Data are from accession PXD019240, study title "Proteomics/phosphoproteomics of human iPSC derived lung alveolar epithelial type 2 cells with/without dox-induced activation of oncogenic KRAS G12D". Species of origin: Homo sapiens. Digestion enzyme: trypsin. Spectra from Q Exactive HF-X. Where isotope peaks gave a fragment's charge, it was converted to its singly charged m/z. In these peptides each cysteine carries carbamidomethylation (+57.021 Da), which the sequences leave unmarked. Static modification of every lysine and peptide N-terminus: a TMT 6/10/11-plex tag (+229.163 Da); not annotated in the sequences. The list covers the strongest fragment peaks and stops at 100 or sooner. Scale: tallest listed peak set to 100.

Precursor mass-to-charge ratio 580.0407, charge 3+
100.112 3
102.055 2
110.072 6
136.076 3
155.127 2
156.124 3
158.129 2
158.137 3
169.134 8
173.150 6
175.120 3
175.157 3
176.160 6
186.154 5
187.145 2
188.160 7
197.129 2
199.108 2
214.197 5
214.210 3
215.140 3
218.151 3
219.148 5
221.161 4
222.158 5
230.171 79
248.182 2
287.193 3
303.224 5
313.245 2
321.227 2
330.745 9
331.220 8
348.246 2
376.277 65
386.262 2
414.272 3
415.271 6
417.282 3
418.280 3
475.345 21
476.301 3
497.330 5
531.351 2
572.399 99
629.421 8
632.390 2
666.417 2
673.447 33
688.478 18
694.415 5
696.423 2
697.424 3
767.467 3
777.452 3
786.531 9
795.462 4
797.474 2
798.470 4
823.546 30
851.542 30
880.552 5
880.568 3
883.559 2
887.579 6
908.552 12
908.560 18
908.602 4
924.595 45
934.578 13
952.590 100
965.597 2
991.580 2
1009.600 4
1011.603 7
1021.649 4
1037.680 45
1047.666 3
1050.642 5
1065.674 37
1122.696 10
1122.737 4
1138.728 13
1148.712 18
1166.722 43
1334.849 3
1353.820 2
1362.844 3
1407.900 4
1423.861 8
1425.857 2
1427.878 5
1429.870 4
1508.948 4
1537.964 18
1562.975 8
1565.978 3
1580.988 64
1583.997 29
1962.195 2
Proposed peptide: TKYTITPVK
Assignment confidence: 99%
Modifications: only the fixed ones
Elemental formula: C73[13C]12H143N14[15N]3O20
Calculated mass: 1737.1009 Da
Precursor error: -0.4 ppm
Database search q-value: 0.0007
Taxon: Homo sapiens
Neutral mass: 1737.100 Da
Order not shown by the fragments: none
What each peak is: 136.076 [Imm-Y], 169.134 [PV-CO internal], 187.145 [TI-CO internal], 197.129 [PV internal], 199.108 [TP internal], 215.140 [TI internal], 230.171 [cleaved tag], 303.224 [a1], 331.220 [b1], 376.277 [y1], 475.345 [y2], 572.399 [y3], 632.390 [b7 2+], 673.447 [y4], 688.478 [b2], 786.531 [y5], 823.546 [a3], 851.542 [b3], 887.579 [y6], 924.595 [a4], 934.578 [b4-H2O], 952.590 [b4], 1037.680 [a5], 1047.666 [b5-H2O], 1050.642 [y7], 1065.674 [b5], 1138.728 [a6], 1148.712 [b6-H2O], 1166.722 [b6], 1334.849 [a8], 1362.844 [b8], 1407.900 [y8]